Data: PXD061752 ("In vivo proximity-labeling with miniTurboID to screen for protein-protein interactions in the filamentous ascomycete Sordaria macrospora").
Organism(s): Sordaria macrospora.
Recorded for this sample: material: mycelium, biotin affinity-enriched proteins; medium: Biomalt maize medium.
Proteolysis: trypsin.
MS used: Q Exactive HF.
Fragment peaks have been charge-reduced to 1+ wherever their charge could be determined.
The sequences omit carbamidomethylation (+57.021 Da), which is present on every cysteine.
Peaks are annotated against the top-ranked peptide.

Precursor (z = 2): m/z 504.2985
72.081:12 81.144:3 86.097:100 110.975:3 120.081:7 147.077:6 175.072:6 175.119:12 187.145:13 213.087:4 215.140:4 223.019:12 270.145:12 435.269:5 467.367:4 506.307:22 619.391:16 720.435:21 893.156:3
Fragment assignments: imm L/I at 86.097, imm F at 120.081, a2 at 147.077, b2 at 175.072, y1 at 175.119, int(LT-CO) at 187.145, int(LT) at 215.140, b3-H2O at 270.145, y3 at 435.269, y4 at 506.307, y5 at 619.391, y6 at 720.435
Peptide: SSLTLALFR [0.65]; else SSLTLAIFR [0.35]
Leucine and isoleucine cannot be told apart here.
Observed mass: 1006.582 Da